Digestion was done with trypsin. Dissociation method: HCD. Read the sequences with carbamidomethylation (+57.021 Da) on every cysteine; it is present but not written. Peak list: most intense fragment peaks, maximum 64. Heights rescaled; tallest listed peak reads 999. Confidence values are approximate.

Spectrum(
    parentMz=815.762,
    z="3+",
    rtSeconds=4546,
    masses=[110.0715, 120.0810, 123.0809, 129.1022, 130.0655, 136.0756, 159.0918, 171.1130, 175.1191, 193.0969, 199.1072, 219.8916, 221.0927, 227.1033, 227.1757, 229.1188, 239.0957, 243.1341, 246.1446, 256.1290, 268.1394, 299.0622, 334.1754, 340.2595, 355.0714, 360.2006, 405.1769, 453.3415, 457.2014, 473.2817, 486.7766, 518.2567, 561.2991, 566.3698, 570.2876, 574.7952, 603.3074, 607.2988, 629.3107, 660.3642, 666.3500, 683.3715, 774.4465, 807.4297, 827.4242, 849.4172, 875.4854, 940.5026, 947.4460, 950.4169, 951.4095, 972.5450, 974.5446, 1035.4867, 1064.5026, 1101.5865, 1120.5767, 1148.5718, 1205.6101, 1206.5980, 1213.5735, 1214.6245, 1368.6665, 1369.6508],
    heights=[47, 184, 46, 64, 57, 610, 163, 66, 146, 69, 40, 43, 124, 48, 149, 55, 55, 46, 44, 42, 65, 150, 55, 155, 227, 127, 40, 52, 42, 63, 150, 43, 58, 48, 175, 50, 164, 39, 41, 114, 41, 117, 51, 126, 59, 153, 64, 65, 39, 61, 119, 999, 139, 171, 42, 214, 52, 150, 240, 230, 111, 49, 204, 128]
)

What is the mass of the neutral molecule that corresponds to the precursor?
With 1.00728 as the proton mass, (m/z − 1.00728) × 3 = 2444.264 Da.

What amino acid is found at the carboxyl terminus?
R, that is, arginine.

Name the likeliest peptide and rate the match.
PASSNLLSGLM[Oxidation]GSLEPTTSLLGQR [firm]

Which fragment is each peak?
  175.1191 y1
  256.1290 b3
  360.2006 y3
  405.1769 int SGLM[Oxidation]
  457.2014 b5
  473.2817 y4
  486.7766 y9(2+)
  570.2876 b6
  666.3500 b7-NH3
  683.3715 b7
  774.4465 y7
  827.4242 b9
  875.4854 y8
  940.5026 b10
  972.5450 y9
  1101.5865 y10